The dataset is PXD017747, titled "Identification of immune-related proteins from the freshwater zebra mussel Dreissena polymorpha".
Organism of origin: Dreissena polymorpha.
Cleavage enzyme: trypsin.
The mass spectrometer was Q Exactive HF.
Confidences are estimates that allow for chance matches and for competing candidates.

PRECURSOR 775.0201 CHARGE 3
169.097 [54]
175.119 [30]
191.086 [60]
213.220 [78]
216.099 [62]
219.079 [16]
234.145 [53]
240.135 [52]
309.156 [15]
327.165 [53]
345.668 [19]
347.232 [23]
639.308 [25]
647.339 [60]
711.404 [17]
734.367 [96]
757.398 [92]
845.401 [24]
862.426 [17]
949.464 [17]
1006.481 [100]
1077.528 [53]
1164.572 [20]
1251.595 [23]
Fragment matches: 169.097 int. PA | 191.086 a2 | 216.099 int. NT | 219.079 b2 | 234.145 y2 | 240.135 int. PAA | 327.165 int. PAAS | 347.232 y3 | 647.339 y6 | 734.367 y7 | 845.401 y8-NH3 | 862.426 y8 | 949.464 y9 | 1006.481 y10 | 1077.528 y11 | 1164.572 y12 | 1251.595 y13
Likeliest peptide: SMPAASPNTSQSSAGSQSGDQLSK - good
Mods: none
Error: -0.4 ppm
Order not shown by the fragments: S1-M2, P3-Q11, G19-Q21, S23-K24